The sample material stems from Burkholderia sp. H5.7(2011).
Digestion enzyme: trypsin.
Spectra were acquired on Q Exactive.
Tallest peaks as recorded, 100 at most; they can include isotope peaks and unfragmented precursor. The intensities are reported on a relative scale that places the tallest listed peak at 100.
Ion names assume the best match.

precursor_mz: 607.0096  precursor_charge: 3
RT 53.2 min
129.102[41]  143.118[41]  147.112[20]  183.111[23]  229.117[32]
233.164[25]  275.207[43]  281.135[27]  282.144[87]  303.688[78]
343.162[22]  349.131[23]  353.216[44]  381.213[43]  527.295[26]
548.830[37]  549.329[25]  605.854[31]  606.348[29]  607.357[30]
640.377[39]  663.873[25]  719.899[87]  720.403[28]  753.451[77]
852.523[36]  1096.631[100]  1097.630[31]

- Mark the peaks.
  129.102 y1-H2O, 147.112 y1, 183.111 a2, 229.117 internal LD, 275.207 y2, 282.144 b3, 343.162 internal LDN, 353.216 a4, 381.213 b4, 527.295 y4, 548.830 y9^2+, 549.329 y9^2+ iso1, 640.377 y5, 719.899 y12^2+, 720.403 y12^2+ iso1, 753.451 y6, 852.523 y7, 1096.631 y9, 1097.630 y9 iso1

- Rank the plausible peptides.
  [Gln->pyro-Glu]-QVAVLDNPFVLLHDKK
Probability correct: 99%
Close rivals: none

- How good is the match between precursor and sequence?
  Calculation gives m/z 607.0086, hence an error of +1.6 ppm.

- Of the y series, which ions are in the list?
  y1, y2, y4, y5, y6, y7, y9 and y12.

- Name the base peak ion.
  The annotation at m/z 1096.631 is y9, which stands for the last 9 residues (PFVLLHDKK), charge 1+.